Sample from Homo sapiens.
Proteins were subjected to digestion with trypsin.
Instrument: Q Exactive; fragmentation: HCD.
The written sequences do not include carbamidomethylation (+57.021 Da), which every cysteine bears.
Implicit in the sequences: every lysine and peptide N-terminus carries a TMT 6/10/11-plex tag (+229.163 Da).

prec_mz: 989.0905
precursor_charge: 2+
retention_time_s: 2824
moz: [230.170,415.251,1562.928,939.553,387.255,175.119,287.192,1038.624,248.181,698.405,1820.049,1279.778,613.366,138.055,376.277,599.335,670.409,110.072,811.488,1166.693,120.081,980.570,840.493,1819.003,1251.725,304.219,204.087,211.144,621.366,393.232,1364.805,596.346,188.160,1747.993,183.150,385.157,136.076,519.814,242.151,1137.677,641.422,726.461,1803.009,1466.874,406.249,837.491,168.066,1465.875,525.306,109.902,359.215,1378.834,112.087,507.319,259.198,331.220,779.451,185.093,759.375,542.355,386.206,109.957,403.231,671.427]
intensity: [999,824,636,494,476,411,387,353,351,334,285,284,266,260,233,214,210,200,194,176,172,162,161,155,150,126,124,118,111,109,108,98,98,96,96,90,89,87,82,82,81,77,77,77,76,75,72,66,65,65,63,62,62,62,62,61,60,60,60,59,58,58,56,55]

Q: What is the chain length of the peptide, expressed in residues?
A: It has 16 residues.

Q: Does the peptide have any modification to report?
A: None to report.

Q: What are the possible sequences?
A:
#1 GQPSVLQVVNLPIVER: very high, 99%

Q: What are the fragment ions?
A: 175.12 y(1); 403.23 y(3); 613.37 y(5); 726.46 y(6); 840.49 y(7); 519.81 y(9)^2+; 1166.69 y(10); 1279.78 y(11); 1378.83 y(12); 1465.88 y(13); 1562.93 y(14); 287.19 b(1); 415.25 b(2); 599.34 b(4); 698.41 b(5); 811.49 b(6); 939.55 b(7); 1038.62 b(8); 1137.68 b(9); 1251.73 b(10); 1364.81 b(11); 386.21 y(3)-17; 596.35 y(5)-17; 837.49 y(15)-17^2+; 259.20 a(1); 387.26 a(2); 670.41 a(5); 980.57 precursor-17^2+; 183.15 internal LP-28; 185.09 internal PS; 211.14 internal LP; 242.15 internal LQ; 525.31 internal PSVLQ; 112.09 Imm-R-17; 230.17 cleaved tag; 1466.87 y(13) iso1

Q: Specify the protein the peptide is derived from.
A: Prothrombin (F2, P00734), residues 518 to 533.